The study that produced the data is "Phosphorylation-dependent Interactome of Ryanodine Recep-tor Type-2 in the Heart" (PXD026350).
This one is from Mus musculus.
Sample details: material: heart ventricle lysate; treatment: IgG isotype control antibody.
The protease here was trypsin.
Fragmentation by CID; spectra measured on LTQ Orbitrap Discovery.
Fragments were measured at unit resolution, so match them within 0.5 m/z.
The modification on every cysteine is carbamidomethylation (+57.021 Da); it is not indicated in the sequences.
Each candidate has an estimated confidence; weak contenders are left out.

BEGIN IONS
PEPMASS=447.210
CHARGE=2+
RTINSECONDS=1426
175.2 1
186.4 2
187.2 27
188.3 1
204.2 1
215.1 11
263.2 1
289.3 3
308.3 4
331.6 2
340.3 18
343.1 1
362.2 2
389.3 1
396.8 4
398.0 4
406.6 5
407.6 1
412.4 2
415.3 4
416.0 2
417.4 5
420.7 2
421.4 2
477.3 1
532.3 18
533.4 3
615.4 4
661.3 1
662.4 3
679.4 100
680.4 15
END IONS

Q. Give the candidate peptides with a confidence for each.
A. TIM[Oxidation]DQNR
P(correct): 99%

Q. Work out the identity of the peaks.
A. 175.2 = y(1) | 187.2 = a(2) | 215.1 = b(2) | 289.3 = y(2) | 340.3 = y(5)(2+) | 396.8 = y(6)(2+) | 417.4 = y(3) | 532.3 = y(4) | 533.4 = y(4) isotope | 662.4 = y(5)-NH3 | 679.4 = y(5) | 680.4 = y(5) isotope

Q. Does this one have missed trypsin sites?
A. Missed cleavages: none.